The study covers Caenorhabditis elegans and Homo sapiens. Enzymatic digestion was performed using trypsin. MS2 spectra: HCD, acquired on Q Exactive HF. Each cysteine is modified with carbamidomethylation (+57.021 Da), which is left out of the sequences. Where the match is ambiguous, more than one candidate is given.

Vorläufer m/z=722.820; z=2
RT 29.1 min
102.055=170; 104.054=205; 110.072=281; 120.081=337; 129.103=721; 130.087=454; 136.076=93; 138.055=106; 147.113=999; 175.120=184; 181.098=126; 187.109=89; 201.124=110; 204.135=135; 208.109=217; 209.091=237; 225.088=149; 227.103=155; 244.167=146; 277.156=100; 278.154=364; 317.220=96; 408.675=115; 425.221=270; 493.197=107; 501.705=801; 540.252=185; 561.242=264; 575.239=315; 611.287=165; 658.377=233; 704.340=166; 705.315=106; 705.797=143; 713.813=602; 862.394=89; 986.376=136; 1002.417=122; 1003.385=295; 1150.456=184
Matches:
  QPENNNHADFMK (confident)
Molecular formula: C60H89N19O21S
Intensity explained: 73%
Backbone bonds with an ion: 6 of 11
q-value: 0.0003
Taxon: Caenorhabditis elegans
Neutral mass: 1443.625 Da
Stretches of unproven order: Q1-N5, N6-H7
Interpreted peaks:
147.113 y1
278.154 y2
425.221 y3
540.252 y4
611.287 y5
862.394 y7
129.103 y1-18
130.087 y1-17
208.109 b2-18
209.091 b2-17
408.675 b7-18^2
1003.385 b9-17
501.705 b9-18^2
1150.456 b10-17
575.239 b10-18^2
713.813 parent-18^2
227.103 PE internal
102.055 imm. E
104.054 imm. M
110.072 imm. H
120.081 imm. F